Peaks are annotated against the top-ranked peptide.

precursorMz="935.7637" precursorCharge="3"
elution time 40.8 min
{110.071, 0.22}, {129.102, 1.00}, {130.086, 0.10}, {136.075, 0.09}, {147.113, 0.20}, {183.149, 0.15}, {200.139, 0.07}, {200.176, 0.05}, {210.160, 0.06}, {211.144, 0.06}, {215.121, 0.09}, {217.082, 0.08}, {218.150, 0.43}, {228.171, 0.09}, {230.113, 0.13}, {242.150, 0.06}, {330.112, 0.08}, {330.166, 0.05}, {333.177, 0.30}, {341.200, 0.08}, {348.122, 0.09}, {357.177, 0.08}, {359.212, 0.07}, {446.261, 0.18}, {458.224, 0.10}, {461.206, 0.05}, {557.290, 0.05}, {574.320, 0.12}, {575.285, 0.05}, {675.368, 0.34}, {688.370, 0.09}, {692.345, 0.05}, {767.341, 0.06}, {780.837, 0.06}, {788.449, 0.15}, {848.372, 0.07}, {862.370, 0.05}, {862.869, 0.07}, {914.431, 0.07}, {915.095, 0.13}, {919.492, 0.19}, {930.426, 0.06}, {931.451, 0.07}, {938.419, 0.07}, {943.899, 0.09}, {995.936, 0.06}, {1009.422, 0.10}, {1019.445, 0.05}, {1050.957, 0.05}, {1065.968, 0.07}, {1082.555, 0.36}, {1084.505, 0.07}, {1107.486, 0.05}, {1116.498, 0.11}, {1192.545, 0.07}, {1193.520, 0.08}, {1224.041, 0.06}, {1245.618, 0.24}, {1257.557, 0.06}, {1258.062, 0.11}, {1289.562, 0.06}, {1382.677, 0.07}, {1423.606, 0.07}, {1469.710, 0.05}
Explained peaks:
mz,ion
147.113,y1 +K
218.150,y2 +A
333.177,y3 +D
446.261,y4 +L
574.320,y5 +Q
675.368,y6 +T
788.449,y7 +I
919.492,y8 +M
1082.555,y9 +Y
1245.618,y10 +Y
1382.677,y11 +H
1469.710,y12 +S
1224.041,y20²⁺
1289.562,y21²⁺ +M
228.171,b2 +KV
359.212,b3 +M
575.285,b5 +SE
688.370,b6 +L
931.451,b8 +QD
1193.520,b10 +M(+15.99)D
1423.606,b12 +E(+14.02)S
780.837,b13²⁺ +H
862.370,b14²⁺ +Y
943.899,b15²⁺ +Y
1009.422,b16²⁺ +M
1065.968,b17²⁺ +I
129.102,y1-H2O
130.086,y1-NH3
200.139,y2-H2O
215.121,y4-NH3²⁺
557.290,y5-NH3
1050.957,y17-NH3²⁺
1257.557,y21-CH4SO²⁺
210.160,b2-H2O
211.144,b2-NH3
341.200,b3-H2O
914.431,b8-NH3
1107.486,b18-H2O²⁺
200.176,a2
217.082,internal-SE
230.113,internal-TQ
242.150,internal-LQ
330.112,internal-MSE-H2O
330.166,internal-SEL
348.122,internal-MSE
357.177,internal-LQD
458.224,internal-SELQ
461.206,internal-MSEL
110.071,Imm-H
136.075,Imm-Y
862.869,b14²⁺ M+1
1258.062,y21-CH4SO²⁺ M+1
Putative IDs: {"KVMSELQDM(+15.99)DE(+14.02)SHYYMITQLDAK": "85%"}
Modifications: oxidation on M9 and methylation on E11
Molecular formula: C120H189N29O42S3
Precursor error: -0.5 ppm
Intensity explained: 87%
Bond coverage: 18 of 22
Order not shown by the fragments: K1-V2, S4-E5, Q7-D8, M9-D10

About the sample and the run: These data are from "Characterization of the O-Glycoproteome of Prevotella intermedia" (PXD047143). The sample comes from Prevotella intermedia ATCC 25611 = DSM 20706. Sample conditions: strain: ATCC 25611. Proteins were proteolysed with trypsin. The instrument in this experiment was Orbitrap Fusion Lumos.